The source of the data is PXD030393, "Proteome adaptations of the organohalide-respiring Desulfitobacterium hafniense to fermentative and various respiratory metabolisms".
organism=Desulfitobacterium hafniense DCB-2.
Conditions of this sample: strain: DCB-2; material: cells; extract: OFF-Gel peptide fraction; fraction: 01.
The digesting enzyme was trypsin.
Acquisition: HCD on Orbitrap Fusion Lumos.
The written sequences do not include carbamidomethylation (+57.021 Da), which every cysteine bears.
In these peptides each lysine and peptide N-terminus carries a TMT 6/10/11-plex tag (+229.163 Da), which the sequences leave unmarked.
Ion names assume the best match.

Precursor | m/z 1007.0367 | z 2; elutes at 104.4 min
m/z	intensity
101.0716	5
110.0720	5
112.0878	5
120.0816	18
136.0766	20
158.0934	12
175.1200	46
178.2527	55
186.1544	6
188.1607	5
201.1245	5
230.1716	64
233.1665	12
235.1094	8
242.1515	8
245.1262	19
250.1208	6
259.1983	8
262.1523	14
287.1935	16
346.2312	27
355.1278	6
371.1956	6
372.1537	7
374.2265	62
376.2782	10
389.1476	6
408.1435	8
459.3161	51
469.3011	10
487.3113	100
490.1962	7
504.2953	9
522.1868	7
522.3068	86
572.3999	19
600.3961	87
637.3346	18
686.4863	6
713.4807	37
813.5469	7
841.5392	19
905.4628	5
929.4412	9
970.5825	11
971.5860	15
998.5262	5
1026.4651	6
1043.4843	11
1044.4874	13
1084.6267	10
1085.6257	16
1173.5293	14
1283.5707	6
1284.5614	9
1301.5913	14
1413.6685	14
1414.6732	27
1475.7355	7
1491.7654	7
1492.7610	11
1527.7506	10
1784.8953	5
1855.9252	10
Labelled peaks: 101.0716 (imm Q), 112.0878 (imm R-NH3), 120.0816 (imm F), 136.0766 (imm Y), 158.0934 (y1-NH3), 175.1200 (y1), 201.1245 (SL internal), 230.1716 (whole tag), 242.1515 (LQ internal), 245.1262 (y2-NH3), 259.1983 (a1), 262.1523 (y2), 287.1935 (b1), 346.2312 (a2), 371.1956 (LQE internal), 372.1537 (QEN internal), 374.2265 (b2), 408.1435 (YED internal), 459.3161 (a3), 469.3011 (b3-H2O), 487.3113 (b3), 504.2953 (y4-H2O), 522.1868 (NYED internal), 522.3068 (y4), 572.3999 (a4), 600.3961 (b4), 637.3346 (y5), 713.4807 (b5), 813.5469 (a6), 841.5392 (b6), 929.4412 (y7), 970.5825 (b7), 998.5262 (prec-NH3²⁺), 1026.4651 (y8-NH3), 1043.4843 (y8), 1044.4874 (y8 iso1), 1084.6267 (b8), 1283.5707 (y10-NH3), 1413.6685 (y11), 1491.7654 (b11), 1492.7610 (b11 iso1)
First choice: GSLILQENYEDFISR
Probability: 99%
Calculated monoisotopic mass: 2012.0418 Da
Intensity explained: 78%
Cleavages seen: 12 of 14
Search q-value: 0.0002
Source protein: ABC transporter related (Dhaf_4732, B8FYX5)
Protein's organism: Desulfitobacterium hafniense
Precursor neutral mass: 2012.059 Da
Order not shown by the fragments: Y9-E10, F12-I13